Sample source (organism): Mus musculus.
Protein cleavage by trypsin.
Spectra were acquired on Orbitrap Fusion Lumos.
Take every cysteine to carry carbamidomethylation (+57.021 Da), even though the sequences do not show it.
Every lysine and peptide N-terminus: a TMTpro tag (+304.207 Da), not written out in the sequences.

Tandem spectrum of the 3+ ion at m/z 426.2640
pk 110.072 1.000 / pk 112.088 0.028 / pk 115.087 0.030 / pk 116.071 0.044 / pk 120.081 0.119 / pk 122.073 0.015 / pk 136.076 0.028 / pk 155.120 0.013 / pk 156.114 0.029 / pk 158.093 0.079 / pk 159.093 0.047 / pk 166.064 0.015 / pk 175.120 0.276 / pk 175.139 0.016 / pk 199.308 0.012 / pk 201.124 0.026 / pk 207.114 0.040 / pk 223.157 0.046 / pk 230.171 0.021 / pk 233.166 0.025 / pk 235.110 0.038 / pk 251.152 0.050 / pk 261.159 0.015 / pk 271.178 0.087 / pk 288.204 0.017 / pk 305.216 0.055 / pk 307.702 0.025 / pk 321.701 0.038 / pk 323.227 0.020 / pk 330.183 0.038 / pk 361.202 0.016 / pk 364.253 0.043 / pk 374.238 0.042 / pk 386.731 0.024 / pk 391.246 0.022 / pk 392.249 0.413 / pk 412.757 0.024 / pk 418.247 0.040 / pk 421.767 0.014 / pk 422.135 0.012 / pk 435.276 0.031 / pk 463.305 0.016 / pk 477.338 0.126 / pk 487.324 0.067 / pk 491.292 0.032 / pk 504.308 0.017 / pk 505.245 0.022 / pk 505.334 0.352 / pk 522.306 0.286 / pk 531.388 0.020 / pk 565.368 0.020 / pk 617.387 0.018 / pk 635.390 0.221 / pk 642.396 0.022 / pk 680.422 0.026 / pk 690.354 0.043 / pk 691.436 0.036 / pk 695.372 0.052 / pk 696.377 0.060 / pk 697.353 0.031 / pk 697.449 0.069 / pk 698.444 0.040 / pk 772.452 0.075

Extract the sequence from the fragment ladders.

The precursor is at m/z 426.2640, its charge is 3+, and its neutral mass is 1275.770 Da.

y ions: C-terminus first, starting mass water plus a proton (19.018):
y1 175.120: +156.102 = R
y2 288.204: +113.084 = L/I
y3 435.276: +147.072 = F
y4 522.306: +87.030 = S
y5 635.390: +113.084 = L/I
y6 772.452: +137.062 = H
What remains between the final y ion and the whole peptide (MH+)? 504.33 = a mass that would fit L/I + S, or T + V, after taking off the terminal +304.21

b ions read from the N-terminal end; the starting point is a proton (1.007):
b1 392.249: +391.242 = S with the terminal +304.21
b2 505.334: +113.085 = L/I
b3 642.396: +137.062 = H

The matching peptide is SIHLSFLR; 1275.762 Da is its calculated mass. Caveat: nothing in these steps tells L from I.

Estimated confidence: confident, 99%
Interpreted peaks:
- imm H, 110.072
- imm R-NH3, 112.088
- imm F, 120.081
- y1-NH3, 158.093
- y1, 175.120
- internal LS, 201.124
- internal SF-CO, 207.114
- internal IH-CO, 223.157
- internal FL-CO, 233.166
- internal SF, 235.110
- internal IH, 251.152
- internal FL, 261.159
- y2-NH3, 271.178
- y2, 288.204
- intact tag, 305.216
- b3++, 321.701
- a1, 364.253
- y6++, 386.731
- b1, 392.249
- b5-H2O++, 412.757
- y3-NH3, 418.247
- y3, 435.276
- a2, 477.338
- b2-H2O, 487.324
- b2, 505.334
- y4, 522.306
- y5-H2O, 617.387
- y5, 635.390
- b3, 642.396
- y6, 772.452